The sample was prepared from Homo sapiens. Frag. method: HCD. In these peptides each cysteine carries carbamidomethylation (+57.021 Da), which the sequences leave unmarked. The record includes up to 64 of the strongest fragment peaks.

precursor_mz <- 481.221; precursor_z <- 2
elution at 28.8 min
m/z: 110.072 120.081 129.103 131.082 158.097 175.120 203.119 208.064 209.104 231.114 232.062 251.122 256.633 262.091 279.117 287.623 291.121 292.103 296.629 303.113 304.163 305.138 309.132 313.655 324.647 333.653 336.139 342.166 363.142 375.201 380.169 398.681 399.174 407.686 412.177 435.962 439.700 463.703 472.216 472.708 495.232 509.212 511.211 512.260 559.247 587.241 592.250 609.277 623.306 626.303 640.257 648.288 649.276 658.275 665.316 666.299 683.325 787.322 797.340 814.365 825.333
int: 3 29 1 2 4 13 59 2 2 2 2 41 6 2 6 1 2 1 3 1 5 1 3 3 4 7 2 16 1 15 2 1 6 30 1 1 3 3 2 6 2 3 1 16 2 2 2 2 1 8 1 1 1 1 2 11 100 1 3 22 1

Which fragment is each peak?
y1: 175.12
y2: 304.16
y3: 375.20
y4: 512.26
y4++: 256.63
y5: 626.30
y5++: 313.66
y6: 683.33
y6++: 342.17
y7: 814.37
y7++: 407.69
b2: 279.12
b3: 336.14
b5: 587.24
b6: 658.28
b7: 787.32
y4-NH3: 495.23
y5-NH3: 609.28
y5-NH3++: 305.14
y6-H2O: 665.32
y6-NH3: 666.30
y6-NH3++: 333.65
y7-NH3: 797.34
y7-H2O++: 398.68
y7-NH3++: 399.17
a2: 251.12
a5: 559.25
p-H2O++: 472.22
p-NH3++: 472.71
int. HA: 209.10
int. MGN: 303.11
int. GNH: 309.13
int. GNHA: 380.17
imm. H: 110.07
imm. F: 120.08

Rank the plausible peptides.
FMGNHAER 99%

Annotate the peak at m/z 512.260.
m/z 512.260 is assigned as y4, that is, the last 4 residues (HAER), charge 1+.

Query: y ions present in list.
y1, y2, y3, y4, y5, y6 and y7.

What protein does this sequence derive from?
Protein-glutamine gamma-glutamyltransferase E (TGM3, Q08188), residues 145 to 152.